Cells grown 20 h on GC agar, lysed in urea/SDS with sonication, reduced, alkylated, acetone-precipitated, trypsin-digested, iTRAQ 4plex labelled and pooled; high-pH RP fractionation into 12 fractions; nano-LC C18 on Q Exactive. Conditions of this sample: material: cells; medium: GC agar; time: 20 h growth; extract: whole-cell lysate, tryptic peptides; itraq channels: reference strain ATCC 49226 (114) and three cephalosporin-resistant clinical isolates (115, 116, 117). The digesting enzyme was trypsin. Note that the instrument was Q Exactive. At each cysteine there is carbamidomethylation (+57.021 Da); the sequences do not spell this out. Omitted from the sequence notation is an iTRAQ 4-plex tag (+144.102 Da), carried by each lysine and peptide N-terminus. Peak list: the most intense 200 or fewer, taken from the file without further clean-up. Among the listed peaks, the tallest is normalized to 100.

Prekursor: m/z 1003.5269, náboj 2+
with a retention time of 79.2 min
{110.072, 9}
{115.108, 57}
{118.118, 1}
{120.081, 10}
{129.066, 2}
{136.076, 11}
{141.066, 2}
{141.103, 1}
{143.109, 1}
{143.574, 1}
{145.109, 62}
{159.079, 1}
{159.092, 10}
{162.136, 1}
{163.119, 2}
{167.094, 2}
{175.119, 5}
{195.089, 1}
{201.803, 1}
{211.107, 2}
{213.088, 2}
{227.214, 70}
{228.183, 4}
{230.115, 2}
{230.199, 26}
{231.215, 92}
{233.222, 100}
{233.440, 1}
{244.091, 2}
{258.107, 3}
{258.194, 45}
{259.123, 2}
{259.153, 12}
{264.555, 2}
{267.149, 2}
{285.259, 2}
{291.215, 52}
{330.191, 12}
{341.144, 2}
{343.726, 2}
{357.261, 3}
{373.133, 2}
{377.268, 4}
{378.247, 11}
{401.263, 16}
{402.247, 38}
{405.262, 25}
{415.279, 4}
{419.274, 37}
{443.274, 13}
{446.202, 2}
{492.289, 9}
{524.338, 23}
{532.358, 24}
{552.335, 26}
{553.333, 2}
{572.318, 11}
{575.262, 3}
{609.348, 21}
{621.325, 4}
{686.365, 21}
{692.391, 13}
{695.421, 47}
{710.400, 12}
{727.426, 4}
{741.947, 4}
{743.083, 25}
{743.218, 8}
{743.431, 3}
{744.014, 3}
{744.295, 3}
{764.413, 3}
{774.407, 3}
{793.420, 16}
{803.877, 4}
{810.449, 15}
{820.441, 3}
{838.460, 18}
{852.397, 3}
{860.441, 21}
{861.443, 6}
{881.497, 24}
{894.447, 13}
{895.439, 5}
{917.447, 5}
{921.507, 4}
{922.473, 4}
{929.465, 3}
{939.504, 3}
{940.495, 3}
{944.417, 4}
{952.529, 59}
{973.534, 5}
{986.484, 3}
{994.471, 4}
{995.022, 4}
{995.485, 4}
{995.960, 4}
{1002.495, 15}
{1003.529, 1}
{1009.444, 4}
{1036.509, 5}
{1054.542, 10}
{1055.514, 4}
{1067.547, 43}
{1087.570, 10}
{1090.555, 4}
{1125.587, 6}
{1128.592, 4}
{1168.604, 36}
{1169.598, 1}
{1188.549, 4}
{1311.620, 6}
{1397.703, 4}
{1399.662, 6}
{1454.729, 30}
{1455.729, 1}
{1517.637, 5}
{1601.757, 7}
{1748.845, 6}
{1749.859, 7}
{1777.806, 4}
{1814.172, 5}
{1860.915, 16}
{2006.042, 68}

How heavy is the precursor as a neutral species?
Take the m/z, subtract 1.00728, multiply what remains by 2, and you get 2005.039 Da.

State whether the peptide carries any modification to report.
Modified: yes (deamidation on N8).

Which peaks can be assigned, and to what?
115.108 reporter ion, 120.081 imm(F), 136.076 imm(Y), 145.109 whole tag, 230.115 internal TQ, 230.199 a1, 258.107 internal N[+0.9840]AA, 258.194 b1, 291.215 y1, 373.133 internal N[+0.9840]AAD, 377.268 a2, 401.263 y2-18, 402.247 y2-17, 405.262 b2, 419.274 y2, 524.338 a3, 532.358 y3, 552.335 b3, 553.333 b3 13C, 609.348 b4, 692.391 b5-18, 695.421 y4, 710.400 b5, 793.420 y5-17, 810.449 y5, 820.441 b6-18, 838.460 b6, 881.497 y6, 921.507 b7-18, 922.473 b7-17, 939.504 b7, 952.529 y7, 995.022 p-17(2+), 1003.529 p(2+), 1036.509 b8-18, 1054.542 b8, 1067.547 y8, 1125.587 b9, 1168.604 y9, 1169.598 y9 13C, 1311.620 b11, 1397.703 y11, 1454.729 y12, 1455.729 y12 13C, 1748.845 y14, 1749.859 y14 13C, 2006.042 p

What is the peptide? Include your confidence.
LFFGTQTN[+0.9840]AADYIQK
How sure: near certain, 99%
Alternatives: none in contention

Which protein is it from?
Transcription antitermination protein NusB (nusB, Q5F9Y0), residues 50 to 64.